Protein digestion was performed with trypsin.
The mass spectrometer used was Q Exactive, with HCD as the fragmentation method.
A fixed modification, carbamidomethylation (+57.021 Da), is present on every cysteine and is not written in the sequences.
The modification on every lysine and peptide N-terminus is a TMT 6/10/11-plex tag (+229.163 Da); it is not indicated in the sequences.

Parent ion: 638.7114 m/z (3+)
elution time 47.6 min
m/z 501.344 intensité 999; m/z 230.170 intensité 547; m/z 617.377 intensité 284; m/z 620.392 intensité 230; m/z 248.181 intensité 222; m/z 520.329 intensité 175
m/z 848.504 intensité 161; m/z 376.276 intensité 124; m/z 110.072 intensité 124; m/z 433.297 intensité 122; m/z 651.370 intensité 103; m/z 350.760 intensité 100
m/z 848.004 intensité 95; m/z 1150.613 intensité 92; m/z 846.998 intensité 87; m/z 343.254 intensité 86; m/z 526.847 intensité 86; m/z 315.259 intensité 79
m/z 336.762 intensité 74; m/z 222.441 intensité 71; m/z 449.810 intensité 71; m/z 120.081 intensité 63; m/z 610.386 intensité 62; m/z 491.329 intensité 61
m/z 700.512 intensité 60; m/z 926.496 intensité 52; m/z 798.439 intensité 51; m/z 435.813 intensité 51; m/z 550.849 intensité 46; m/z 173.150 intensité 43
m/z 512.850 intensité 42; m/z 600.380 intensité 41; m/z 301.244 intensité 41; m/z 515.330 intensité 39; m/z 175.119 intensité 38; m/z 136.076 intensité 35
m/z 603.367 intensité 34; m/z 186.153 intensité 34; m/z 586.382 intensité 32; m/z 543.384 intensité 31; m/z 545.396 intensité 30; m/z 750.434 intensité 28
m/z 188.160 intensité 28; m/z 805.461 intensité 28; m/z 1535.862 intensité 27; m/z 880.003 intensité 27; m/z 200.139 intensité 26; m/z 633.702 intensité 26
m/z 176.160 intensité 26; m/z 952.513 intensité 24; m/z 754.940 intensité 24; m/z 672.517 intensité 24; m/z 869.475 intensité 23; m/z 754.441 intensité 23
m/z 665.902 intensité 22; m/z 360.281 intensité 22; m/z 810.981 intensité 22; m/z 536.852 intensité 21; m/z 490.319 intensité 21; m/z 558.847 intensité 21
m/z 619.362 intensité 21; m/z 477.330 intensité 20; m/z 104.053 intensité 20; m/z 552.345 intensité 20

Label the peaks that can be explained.
230.17 [tag ion], 617.38 [p-CH4SO+++], 520.33 [y3], 376.28 [y1], 433.30 [y2], 651.37 [y4], 350.76 [b2++], 1150.61 [y9-CH4SO], 343.25 [b1], 315.26 [a1], 449.81 [b4++], 120.08 [immonium F], 700.51 [b2], 798.44 [y5], 952.51 [y7-CH4SO], 672.52 [a2], 869.48 [y6], 558.85 [b6++], 104.05 [immonium M]

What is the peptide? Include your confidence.
LKPTM[Oxidation]AFMSGK
Confidence: 0.99
Other contenders: none in contention